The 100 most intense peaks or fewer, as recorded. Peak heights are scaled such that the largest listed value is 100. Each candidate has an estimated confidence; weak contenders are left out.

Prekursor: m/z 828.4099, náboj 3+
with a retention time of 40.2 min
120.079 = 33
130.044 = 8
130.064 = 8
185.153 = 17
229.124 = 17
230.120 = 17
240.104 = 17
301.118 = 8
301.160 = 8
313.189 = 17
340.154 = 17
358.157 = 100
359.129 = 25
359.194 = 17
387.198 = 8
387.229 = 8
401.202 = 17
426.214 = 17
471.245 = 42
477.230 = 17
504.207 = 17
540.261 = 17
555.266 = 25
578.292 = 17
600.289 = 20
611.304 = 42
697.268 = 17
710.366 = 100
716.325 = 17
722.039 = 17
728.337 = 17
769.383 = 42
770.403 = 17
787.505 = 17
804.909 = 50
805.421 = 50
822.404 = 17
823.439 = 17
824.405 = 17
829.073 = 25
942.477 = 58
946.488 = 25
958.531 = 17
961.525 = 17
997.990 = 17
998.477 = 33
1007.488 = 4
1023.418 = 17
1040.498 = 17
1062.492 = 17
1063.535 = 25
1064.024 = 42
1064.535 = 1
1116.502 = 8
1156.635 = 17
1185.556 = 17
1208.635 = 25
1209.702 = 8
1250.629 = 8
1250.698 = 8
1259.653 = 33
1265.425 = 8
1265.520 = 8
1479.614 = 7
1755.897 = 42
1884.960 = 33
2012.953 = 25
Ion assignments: {"426.214": "y3", "540.261": "y4", "611.304": "y5", "710.366": "y6", "823.439": "y7", "1208.635": "y10", "769.383": "y13++", "804.909": "y14++", "1755.897": "y15", "942.477": "y16++", "2012.953": "y17", "1063.535": "y18++", "1185.556": "y20++", "358.157": "b3", "471.245": "b4", "600.289": "b5", "728.337": "b6", "997.990": "y17-H2O++", "998.477": "y17-NH3++", "340.154": "b3-H2O", "822.404": "precursor-H2O+++", "401.202": "int. AESL", "120.079": "F immonium"}
Leading candidate: LDELEQFAESLEQQIVANHNR - high
Formula: C106H167N31O38; Calculated mass: 2482.2088 Da; Mass error: -0.4 ppm; Order taken from the database: D2-E3, E9-L11, E12-Q14, H19-R21

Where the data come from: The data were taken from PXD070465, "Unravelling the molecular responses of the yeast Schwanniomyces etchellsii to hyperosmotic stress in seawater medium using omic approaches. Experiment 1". Enzyme used for proteolysis: trypsin. Run on TripleTOF 6600+.